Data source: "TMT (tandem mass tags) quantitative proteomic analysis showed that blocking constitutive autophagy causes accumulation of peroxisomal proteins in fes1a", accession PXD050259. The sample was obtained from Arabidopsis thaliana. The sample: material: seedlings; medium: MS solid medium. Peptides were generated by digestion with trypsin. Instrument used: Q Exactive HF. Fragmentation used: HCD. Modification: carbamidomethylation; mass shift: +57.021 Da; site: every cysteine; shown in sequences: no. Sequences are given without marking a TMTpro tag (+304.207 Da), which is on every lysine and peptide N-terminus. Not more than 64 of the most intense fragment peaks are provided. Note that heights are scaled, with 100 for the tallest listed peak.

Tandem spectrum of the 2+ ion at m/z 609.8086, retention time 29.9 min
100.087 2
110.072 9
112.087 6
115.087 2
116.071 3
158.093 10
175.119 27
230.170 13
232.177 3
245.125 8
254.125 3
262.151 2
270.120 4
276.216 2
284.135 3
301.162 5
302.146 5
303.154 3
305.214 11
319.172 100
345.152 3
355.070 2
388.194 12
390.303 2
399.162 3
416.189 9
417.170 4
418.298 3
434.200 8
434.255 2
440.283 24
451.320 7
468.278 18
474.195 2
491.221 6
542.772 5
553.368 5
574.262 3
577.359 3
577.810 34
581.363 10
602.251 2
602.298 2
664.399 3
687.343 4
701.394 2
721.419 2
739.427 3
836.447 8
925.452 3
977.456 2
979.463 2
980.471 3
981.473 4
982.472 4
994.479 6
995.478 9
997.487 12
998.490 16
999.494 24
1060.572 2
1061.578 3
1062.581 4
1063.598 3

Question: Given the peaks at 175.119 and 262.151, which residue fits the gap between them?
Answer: The gap is 87.032, which matches serine (S), residue mass 87.032.

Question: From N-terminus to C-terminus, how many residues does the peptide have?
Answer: Its length is 8 residues.

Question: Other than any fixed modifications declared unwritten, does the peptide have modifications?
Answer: Yes. The peptide carries the following: oxidation on M3 and deamidation on N5.

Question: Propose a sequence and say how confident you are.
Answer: YLM[+15.9949]GN[+0.9840]GSR [99%]

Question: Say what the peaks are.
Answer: imm R-NH3 at 112.087, y1-NH3 at 158.093, y1 at 175.119, y2-NH3 at 245.125, y2 at 262.151, y3-H2O at 301.162, y3-NH3 at 302.146, tag ion at 305.214, y3 at 319.172, y4-H2O at 416.189, y4-NH3 at 417.170, y4 at 434.200, a1 at 440.283, b1 at 468.278, y5-NH3 at 474.195, y5 at 491.221, a2 at 553.368, y6-CH4SO at 574.262, precursor-CH4SO(2+) at 577.810, b2 at 581.363, b3-CH4SO at 664.399, y7-CH4SO at 687.343, b4-CH4SO at 721.419, b5-CH4SO at 836.447

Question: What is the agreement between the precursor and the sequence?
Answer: The expected m/z is 609.8090, making the error -0.7 ppm.